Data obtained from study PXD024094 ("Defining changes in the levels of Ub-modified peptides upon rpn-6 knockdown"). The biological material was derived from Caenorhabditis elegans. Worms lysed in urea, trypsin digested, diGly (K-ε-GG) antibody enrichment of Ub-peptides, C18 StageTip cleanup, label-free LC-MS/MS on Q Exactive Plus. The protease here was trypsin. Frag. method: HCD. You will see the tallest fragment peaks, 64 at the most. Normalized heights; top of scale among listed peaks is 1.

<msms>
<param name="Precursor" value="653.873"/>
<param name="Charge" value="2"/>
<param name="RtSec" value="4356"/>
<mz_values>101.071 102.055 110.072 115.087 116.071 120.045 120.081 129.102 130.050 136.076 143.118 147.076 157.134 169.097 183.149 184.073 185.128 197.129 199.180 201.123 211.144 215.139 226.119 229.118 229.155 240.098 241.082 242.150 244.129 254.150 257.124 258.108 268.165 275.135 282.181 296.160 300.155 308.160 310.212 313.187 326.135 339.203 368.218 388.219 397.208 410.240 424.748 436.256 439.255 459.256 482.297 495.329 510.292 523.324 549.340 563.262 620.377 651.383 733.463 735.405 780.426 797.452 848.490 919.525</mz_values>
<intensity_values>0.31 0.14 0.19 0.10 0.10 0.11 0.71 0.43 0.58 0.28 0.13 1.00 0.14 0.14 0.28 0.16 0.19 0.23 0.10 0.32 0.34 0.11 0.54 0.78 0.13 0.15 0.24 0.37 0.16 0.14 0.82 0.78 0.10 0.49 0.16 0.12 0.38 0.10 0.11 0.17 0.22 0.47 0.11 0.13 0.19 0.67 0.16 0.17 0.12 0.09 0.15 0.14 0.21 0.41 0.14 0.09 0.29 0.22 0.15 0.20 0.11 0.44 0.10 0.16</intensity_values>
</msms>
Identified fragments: y1 147.076, y2-H2O 257.124, b2 229.118, y2-NH3 258.108, internal-PQLA 410.240, y1-NH3 130.050, y2 275.135, internal-LPQ 339.203, y7 797.452, internal-PQLAI 523.324, b3 300.155, a2 201.123, Imm-Q 101.071, internal-PLPQLA 620.377, internal-PQLAIQ 651.383, b5 510.292, b7 735.405, b4 397.208, internal-PLPQ 436.256, internal-QLA 313.187, internal-APL 282.181, b9 919.525, a5 482.297, Imm-E 102.055, internal-PLPQL 549.340, y3 388.219, y7-NH3 780.426, b8 848.490, y4 459.256
Leading candidate: VEAPLPQLAIQQ
Confidence in the match: very high
Chemical formula: C59H99N15O18
Theoretical neutral mass: 1305.7293 Da
Matched intensity: 59%
Backbone bonds with an ion: 9 of 11
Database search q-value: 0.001
Species: Caenorhabditis elegans
Precursor neutral mass: 1305.731 Da
Peptide ends: one end was not made by the enzyme
Stretches of unproven order: V1-E2, P6-Q7